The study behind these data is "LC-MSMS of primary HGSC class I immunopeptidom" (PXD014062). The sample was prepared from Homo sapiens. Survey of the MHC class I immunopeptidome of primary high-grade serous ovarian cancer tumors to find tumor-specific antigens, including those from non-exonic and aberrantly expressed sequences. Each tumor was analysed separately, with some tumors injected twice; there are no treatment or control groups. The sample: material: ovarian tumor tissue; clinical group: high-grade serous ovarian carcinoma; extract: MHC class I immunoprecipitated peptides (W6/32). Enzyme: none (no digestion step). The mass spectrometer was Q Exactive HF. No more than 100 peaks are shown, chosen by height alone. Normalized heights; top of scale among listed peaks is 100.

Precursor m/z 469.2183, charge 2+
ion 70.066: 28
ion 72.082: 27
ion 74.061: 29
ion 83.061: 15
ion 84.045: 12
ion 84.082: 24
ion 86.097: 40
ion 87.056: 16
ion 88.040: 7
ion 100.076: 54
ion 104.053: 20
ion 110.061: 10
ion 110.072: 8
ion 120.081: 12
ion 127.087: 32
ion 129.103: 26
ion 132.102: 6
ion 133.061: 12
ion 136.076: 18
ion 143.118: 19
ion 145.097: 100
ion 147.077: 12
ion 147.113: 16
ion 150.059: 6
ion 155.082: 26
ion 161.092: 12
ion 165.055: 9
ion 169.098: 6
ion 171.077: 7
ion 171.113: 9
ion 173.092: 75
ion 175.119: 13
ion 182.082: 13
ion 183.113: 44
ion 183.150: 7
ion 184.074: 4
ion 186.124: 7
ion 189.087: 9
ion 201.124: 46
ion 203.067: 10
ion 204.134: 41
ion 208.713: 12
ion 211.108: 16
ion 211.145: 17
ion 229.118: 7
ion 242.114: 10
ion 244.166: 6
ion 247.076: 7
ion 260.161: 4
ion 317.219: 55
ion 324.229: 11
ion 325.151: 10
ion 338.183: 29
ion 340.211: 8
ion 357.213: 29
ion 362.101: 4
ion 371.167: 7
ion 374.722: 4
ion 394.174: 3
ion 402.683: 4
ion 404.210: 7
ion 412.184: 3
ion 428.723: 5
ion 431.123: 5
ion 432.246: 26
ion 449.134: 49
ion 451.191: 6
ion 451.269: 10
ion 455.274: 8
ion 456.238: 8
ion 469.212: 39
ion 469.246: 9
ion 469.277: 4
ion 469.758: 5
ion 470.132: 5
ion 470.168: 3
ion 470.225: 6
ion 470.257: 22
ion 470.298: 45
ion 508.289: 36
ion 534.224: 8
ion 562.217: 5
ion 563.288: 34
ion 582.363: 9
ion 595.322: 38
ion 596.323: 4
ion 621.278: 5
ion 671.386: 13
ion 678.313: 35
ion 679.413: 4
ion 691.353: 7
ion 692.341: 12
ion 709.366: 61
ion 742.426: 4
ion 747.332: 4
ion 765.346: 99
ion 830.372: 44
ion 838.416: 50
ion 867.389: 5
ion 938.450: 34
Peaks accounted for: y1+ +K at 147.113 | y2+ +G at 204.134 | y3+ +I at 317.219 | y4+ +D at 432.246 | y5+ +M at 563.288 | y6+ +D at 678.313 | y7+ +S at 765.346 | b2+ +AT at 173.092 | y1-H2O+ at 129.103 | y2-H2O+ at 186.124 | y7-H2O+ at 747.332 | b2-H2O+ at 155.082 | b3-H2O+ at 242.114 | a2+ at 145.097 | internal DMD at 362.101 | internal SDMD at 449.134 | imm. T at 74.061 | imm. K-NH3 at 84.082 | imm. L/I at 86.097 | imm. D at 88.040 | imm. M at 104.053
Leading candidate: ATSDMDIGK
Assignment confidence: 0.99
Modified residues: none; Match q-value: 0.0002; Protein's organism: Homo sapiens; Residues the ladder does not order: A1-T2